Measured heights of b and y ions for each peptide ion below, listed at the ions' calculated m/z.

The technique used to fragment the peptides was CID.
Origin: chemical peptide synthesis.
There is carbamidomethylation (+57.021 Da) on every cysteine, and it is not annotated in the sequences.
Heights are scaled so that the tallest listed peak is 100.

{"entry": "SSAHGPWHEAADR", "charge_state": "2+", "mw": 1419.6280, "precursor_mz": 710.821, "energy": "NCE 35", "mz": [246.108, 269.124, 290.146, 349.664, 361.183, 362.164, 383.167, 432.220, 440.189, 442.704, 491.230, 495.215, 519.741, 530.733, 537.242, 561.263, 566.252, 588.271, 623.765, 623.789, 667.305, 698.322, 723.321, 860.380, 884.401, 981.454, 989.422, 1038.475, 1060.459, 1131.497, 1175.534, 1246.524, 1246.571], "rel_int": [1, 1, 1, 1, 3, 1, 18, 15, 16, 1, 1, 1, 16, 1, 1, 12, 2, 72, 21, 21, 6, 15, 3, 8, 4, 56, 12, 100, 4, 5, 3, 31, 31], "label": ["b3", "b6^2", "y2", "y6^2", "y3", "b7^2", "b4", "y4", "b5", "y7^2", "y8^2", "b9^2", "y9^2", "b10^2", "b6", "y5", "b11^2", "y10^2", "b12^2", "y11^2", "y12^2", "y6", "b7", "b8", "y7", "y8", "b9", "y9", "b10", "b11", "y10", "b12", "y11"]}

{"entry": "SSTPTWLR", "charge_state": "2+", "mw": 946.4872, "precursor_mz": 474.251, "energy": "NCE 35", "mz": [175.071, 175.119, 276.119, 288.169, 288.203, 336.695, 373.172, 387.219, 430.735, 575.330, 660.299, 672.383, 773.383, 773.430, 860.462], "rel_int": [10, 10, 10, 4, 4, 19, 1, 62, 1, 3, 3, 100, 26, 26, 1], "label": ["b2", "y1", "b3", "y4^2", "y2", "y5^2", "b4", "y6^2", "y7^2", "y4", "b6", "y5", "b7", "y6", "y7"]}

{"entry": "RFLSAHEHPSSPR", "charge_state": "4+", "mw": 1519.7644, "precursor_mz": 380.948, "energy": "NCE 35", "mz": [136.589, 175.119, 180.106, 209.134, 223.622, 227.454, 238.134, 252.650, 270.468, 272.148, 272.172, 281.149, 288.169, 304.177, 316.155, 326.835, 339.834, 340.677, 356.698, 359.186, 359.204, 368.844, 388.197, 405.199, 417.207, 417.261, 421.219, 446.236, 449.558, 473.728, 489.749, 504.293, 509.247, 538.275, 543.289, 552.763, 575.330, 581.791, 609.305, 625.307, 673.834, 680.347, 682.839, 712.389, 809.390, 841.432], "rel_int": [1, 2, 1, 1, 1, 1, 1, 1, 1, 100, 100, 1, 1, 5, 7, 6, 1, 1, 4, 15, 15, 8, 2, 4, 3, 3, 7, 16, 1, 11, 54, 3, 5, 1, 6, 3, 4, 1, 1, 1, 1, 1, 1, 3, 1, 6], "label": ["y2^2", "y1", "y3^2", "b3^2", "y4^2", "y6^3", "b6^3", "b4^2", "y7^3", "y5^2", "y2", "b7^3", "b5^2", "b2", "y8^3", "b8^3", "y9^3", "y6^2", "b6^2", "b9^3", "y3", "y10^3", "b10^3", "y7^2", "b11^3", "b3", "b7^2", "y4", "b12^3", "y8^2", "b8^2", "b4", "y9^2", "b9^2", "y5", "y10^2", "b5", "b10^2", "y11^2", "b11^2", "b12^2", "y6", "y12^2", "b6", "y7", "b7"]}

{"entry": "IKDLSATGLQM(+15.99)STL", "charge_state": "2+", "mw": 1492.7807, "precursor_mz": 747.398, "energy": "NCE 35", "mz": [233.150, 242.186, 320.182, 357.213, 365.211, 450.263, 467.217, 470.297, 514.293, 557.329, 587.810, 595.276, 628.366, 631.326, 681.850, 690.856, 708.360, 729.414, 765.381, 786.436, 866.429, 899.520, 937.466, 1024.498, 1027.578, 1137.582, 1174.614, 1252.609, 1261.646, 1362.693, 1380.704], "rel_int": [1, 2, 2, 5, 1, 1, 6, 10, 1, 13, 5, 19, 29, 4, 23, 5, 5, 100, 11, 7, 36, 34, 20, 19, 20, 2, 12, 7, 5, 1, 1], "label": ["y2", "b2", "y3", "b3", "b7^2", "b9^2", "y4", "b4", "b10^2", "b5", "b11^2", "y5", "b6", "b12^2", "b13^2", "y13^2", "y6", "b7", "y7", "b8", "y8", "b9", "y9", "y10", "b10", "y11", "b11", "y12", "b12", "b13", "y13"]}

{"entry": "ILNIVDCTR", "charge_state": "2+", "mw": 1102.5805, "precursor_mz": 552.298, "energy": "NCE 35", "mz": [175.119, 227.175, 276.116, 276.167, 341.218, 382.192, 436.197, 439.213, 454.302, 495.755, 650.293, 668.398, 763.377, 828.428, 877.420, 929.476, 990.504], "rel_int": [1, 20, 3, 3, 33, 1, 32, 13, 45, 7, 100, 6, 21, 1, 88, 2, 3], "label": ["y1", "b2", "y4^2", "y2", "b3", "y6^2", "y3", "y7^2", "b4", "y8^2", "y5", "b6", "y6", "b7", "y7", "b8", "y8"]}

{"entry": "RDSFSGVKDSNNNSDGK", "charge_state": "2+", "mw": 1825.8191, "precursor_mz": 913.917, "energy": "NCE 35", "mz": [272.135, 319.161, 359.167, 406.193, 418.181, 506.236, 540.259, 593.268, 597.281, 634.279, 650.289, 654.302, 711.324, 734.837, 748.322, 749.358, 754.840, 778.353, 812.353, 835.354, 840.864, 877.453, 950.381, 992.480, 1078.476, 1079.512, 1177.544, 1193.555, 1234.566, 1307.597, 1321.598, 1421.640, 1508.672, 1555.698, 1623.699], "rel_int": [4, 3, 1, 4, 3, 4, 1, 4, 2, 3, 4, 4, 5, 2, 3, 40, 6, 2, 100, 39, 3, 35, 13, 71, 8, 7, 3, 12, 1, 3, 4, 7, 3, 13, 7], "label": ["b2", "y3", "b3", "y4", "y8^2", "b4", "b10^2", "b5", "b11^2", "y6", "b6", "b12^2", "b13^2", "y14^2", "y7", "b7", "b14^2", "y15^2", "b15^2", "y8", "b16^2", "b8", "y9", "b9", "y10", "b10", "y11", "b11", "y12", "b12", "y13", "b13", "b14", "y15", "b15"]}

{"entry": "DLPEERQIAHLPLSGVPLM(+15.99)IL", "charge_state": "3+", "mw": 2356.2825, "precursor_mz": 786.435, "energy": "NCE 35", "mz": [229.118, 245.186, 326.171, 370.682, 392.221, 434.712, 455.214, 491.254, 505.305, 584.256, 595.302, 602.358, 651.844, 653.384, 688.902, 700.370, 701.427, 740.357, 745.444, 756.912, 758.448, 800.428, 809.473, 828.939, 845.480, 868.416, 878.473, 887.524, 926.999, 952.045, 958.564, 981.500, 983.541, 1016.567, 1052.537, 1055.617, 1057.059, 1065.093, 1113.601, 1168.701, 1189.596, 1302.680, 1305.760, 1376.797, 1755.939], "rel_int": [1, 2, 1, 1, 1, 1, 1, 1, 1, 1, 1, 22, 1, 1, 1, 1, 1, 1, 1, 4, 2, 1, 1, 1, 1, 1, 100, 1, 1, 1, 1, 1, 8, 1, 1, 1, 59, 1, 5, 1, 1, 1, 1, 1, 1], "label": ["b2", "y2", "b3", "b6^2", "y3", "b7^2", "b4", "b8^2", "y4", "b5", "b10^2", "y5", "b11^2", "y12^2", "y13^2", "b12^2", "y6", "b6", "y14^2", "b13^2", "y7", "b14^2", "y15^2", "b15^2", "y8", "b7", "b16^2", "y16^2", "b17^2", "y17^2", "y9", "b8", "b18^2", "y18^2", "b9", "y10", "b19^2", "y19^2", "b20^2", "y11", "b10", "b11", "y12", "y13", "b16"]}

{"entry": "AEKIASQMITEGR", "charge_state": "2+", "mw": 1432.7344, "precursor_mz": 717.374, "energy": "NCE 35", "mz": [232.140, 329.182, 361.183, 417.711, 430.221, 442.266, 461.227, 462.231, 496.745, 513.303, 537.287, 553.287, 575.315, 600.335, 617.335, 706.355, 728.394, 834.414, 859.434, 921.446, 972.518, 992.483, 1073.566, 1105.567, 1202.609, 1233.662, 1259.630, 1362.705], "rel_int": [8, 7, 6, 1, 4, 45, 4, 30, 4, 23, 2, 6, 15, 10, 38, 21, 4, 16, 8, 53, 12, 100, 5, 46, 11, 2, 4, 1], "label": ["y2", "b3", "y3", "y7^2", "b8^2", "b4", "y8^2", "y4", "y9^2", "b5", "b10^2", "y10^2", "y5", "b6", "y11^2", "y6", "b7", "y7", "b8", "y8", "b9", "y9", "b10", "y10", "b11", "y11", "b12", "y12"]}

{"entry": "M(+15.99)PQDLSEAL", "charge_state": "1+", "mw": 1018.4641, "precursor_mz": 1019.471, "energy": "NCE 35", "mz": [332.182, 373.154, 419.214, 488.181, 532.298, 601.265, 647.325, 688.297, 775.383, 817.340, 872.436, 888.377], "rel_int": [1, 5, 1, 12, 2, 44, 2, 16, 16, 49, 4, 100], "label": ["y3", "b3", "y4", "b4", "y5", "b5", "y6", "b6", "y7", "b7", "y8", "b8"]}

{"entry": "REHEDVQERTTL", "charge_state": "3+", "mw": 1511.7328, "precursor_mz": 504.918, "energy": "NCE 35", "mz": [212.109, 233.150, 245.653, 276.630, 286.151, 310.174, 334.143, 334.197, 374.203, 383.678, 423.210, 447.707, 490.298, 512.228, 552.253, 590.279, 614.302, 619.341, 640.803, 667.279, 691.326, 747.400, 766.348, 846.468, 894.406, 961.495, 1090.537], "rel_int": [4, 3, 1, 10, 5, 1, 100, 100, 9, 45, 32, 43, 24, 1, 6, 7, 2, 48, 10, 27, 29, 48, 14, 13, 1, 5, 1], "label": ["b3^2", "y2", "y4^2", "b4^2", "b2", "y5^2", "b5^2", "y3", "y6^2", "b6^2", "b3", "b7^2", "y4", "b8^2", "b4", "b9^2", "y10^2", "y5", "b10^2", "b5", "b11^2", "y6", "b6", "y7", "b7", "y8", "y9"]}

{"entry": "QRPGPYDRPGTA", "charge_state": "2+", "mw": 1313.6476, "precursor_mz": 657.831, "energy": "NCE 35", "mz": [285.167, 345.177, 438.714, 439.241, 485.746, 501.278, 515.751, 562.783, 593.802, 613.307, 616.305, 699.357, 779.368, 814.384, 876.421, 933.442, 970.485, 1030.495, 1067.538], "rel_int": [24, 4, 4, 5, 25, 65, 12, 12, 7, 100, 11, 6, 2, 62, 1, 9, 2, 66, 1], "label": ["b2", "y4", "y8^2", "b4", "b8^2", "y5", "y10^2", "b10^2", "y11^2", "b11^2", "y6", "b6", "y7", "b7", "y8", "y9", "b8", "y10", "b9"]}

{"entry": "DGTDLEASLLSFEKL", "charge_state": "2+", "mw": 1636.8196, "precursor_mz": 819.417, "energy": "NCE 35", "mz": [260.197, 274.103, 389.130, 389.239, 425.258, 502.214, 504.292, 536.308, 623.340, 625.356, 631.257, 682.869, 702.294, 733.393, 736.424, 753.870, 761.904, 789.326, 849.508, 902.410, 936.540, 1007.577, 1015.494, 1102.526, 1136.620, 1249.595, 1249.704, 1364.731, 1378.637, 1465.778, 1506.732], "rel_int": [11, 1, 11, 11, 1, 11, 1, 36, 100, 2, 19, 2, 25, 1, 36, 18, 5, 16, 19, 20, 44, 48, 63, 28, 46, 13, 13, 7, 44, 1, 1], "label": ["y2", "b3", "b4", "y3", "y7^2", "b5", "y9^2", "y4", "y5", "y11^2", "b6", "y12^2", "b7", "y13^2", "y6", "b14^2", "y14^2", "b8", "y7", "b9", "y8", "y9", "b10", "b11", "y10", "b12", "y11", "y12", "b13", "y13", "b14"]}